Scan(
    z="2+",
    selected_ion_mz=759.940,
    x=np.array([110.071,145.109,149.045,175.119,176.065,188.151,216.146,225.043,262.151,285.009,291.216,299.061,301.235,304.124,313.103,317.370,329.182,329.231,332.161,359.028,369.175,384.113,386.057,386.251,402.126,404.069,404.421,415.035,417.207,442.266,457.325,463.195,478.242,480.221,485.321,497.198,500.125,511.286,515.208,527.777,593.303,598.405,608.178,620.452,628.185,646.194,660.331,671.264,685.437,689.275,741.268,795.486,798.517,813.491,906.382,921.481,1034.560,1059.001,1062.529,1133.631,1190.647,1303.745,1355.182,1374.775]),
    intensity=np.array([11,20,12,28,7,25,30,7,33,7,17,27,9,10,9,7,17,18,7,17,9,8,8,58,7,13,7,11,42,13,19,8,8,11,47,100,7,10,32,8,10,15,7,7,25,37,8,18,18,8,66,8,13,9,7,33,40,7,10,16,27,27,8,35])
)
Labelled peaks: 175.119: y1; 262.151: y2; 480.221: y3; 593.303: y4; 921.481: y7; 1034.560: y8; 1133.631: y9; 1190.647: y10; 1303.745: y11; 216.146: b1; 329.231: b2; 386.251: b3; 485.321: b4; 598.405: b5; 685.437: b6; 813.491: b7; 463.195: y3-NH3; 795.486: b7-H2O; 188.151: a1; 301.235: a2; 457.325: a4; 329.182: int. LSQ; 442.266: int. LSQL; 145.109: whole tag
Assignment: (+144.10)-ALGVLSQLIW(+31.99)SR
Posterior probability: 90%
Runners-up: none found
Molecular formula: C66[13C]3H115N18[15N]O19 | Monoisotopic mass: 1517.8688 Da | Protein match: Citrate synthase (Csl, Q80X68) | Residues: 429-440 | Protein's organism: Mus musculus

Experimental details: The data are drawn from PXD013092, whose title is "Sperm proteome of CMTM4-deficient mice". Species: Mus musculus. Sample conditions: material: sperm; itraq mix: Cmtm4 knockout and wild type. For digestion, trypsin was used. The mass spectrometer used for acquisition was Q Exactive.